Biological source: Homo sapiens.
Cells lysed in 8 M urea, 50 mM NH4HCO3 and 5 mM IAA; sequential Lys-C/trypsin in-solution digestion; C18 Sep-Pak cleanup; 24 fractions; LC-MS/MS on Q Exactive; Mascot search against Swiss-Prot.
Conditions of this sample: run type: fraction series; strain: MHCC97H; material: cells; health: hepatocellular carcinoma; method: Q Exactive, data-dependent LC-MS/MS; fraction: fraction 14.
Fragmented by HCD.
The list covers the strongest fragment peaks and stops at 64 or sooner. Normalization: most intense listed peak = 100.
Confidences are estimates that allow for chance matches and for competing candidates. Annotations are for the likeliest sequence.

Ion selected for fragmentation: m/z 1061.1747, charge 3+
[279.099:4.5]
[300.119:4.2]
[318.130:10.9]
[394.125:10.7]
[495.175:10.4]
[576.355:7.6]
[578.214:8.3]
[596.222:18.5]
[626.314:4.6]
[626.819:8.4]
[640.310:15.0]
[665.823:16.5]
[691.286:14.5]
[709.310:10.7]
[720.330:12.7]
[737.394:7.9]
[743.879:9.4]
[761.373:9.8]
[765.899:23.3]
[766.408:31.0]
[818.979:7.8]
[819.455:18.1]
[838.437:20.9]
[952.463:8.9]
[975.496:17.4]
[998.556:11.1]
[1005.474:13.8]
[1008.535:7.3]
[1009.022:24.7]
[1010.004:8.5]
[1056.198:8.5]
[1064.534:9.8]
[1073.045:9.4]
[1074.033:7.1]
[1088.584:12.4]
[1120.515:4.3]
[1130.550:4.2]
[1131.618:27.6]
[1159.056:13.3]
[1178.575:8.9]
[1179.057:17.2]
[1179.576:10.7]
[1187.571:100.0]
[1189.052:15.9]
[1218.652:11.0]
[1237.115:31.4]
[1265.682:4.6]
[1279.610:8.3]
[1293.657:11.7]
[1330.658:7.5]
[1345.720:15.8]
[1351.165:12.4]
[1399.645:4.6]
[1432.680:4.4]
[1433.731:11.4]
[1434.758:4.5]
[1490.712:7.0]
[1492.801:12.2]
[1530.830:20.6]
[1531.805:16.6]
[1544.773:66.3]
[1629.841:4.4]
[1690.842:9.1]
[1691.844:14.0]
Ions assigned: 737.394 (y6), 838.437 (y7 +T), 975.496 (y8 +H), 1088.584 (y9 +L), 1345.720 (y12 +GSI), 1492.801 (y13 +F), 1629.841 (y14 +H), 952.463 (y16²⁺ +NC(cam)), 1009.022 (y17²⁺ +L), 1073.045 (y18²⁺ +Q), 1130.550 (y19²⁺ +D), 1159.056 (y20²⁺ +G), 1187.571 (y21²⁺ +G), 1237.115 (y22²⁺ +V), 1293.657 (y23²⁺ +L), 1351.165 (y24²⁺ +D), 1432.680 (y25²⁺ +Y), 318.130 (b3 +TTD), 596.222 (b5 +YD), 709.310 (b6 +L), 1064.534 (y18-NH3²⁺), 1178.575 (y21-H2O²⁺), 1179.057 (y21-NH3²⁺), 300.119 (b3-H2O), 578.214 (b5-H2O), 691.286 (b6-H2O), 279.099 (int(DY)), 394.125 (int(DYD)), 495.175 (int(TDYD))
First choice: TTDYDLVGGDQLNC(cam)HFGSILHTTGLQYR, probability 99%
Mods: carbamidomethylation on C14
Calculated monoisotopic mass: 3180.4935 Da
Error: +2.8 ppm
Matched intensity: 49%
Order not shown by the fragments: T1-D3, N13-C14, G17-I19, T23-R28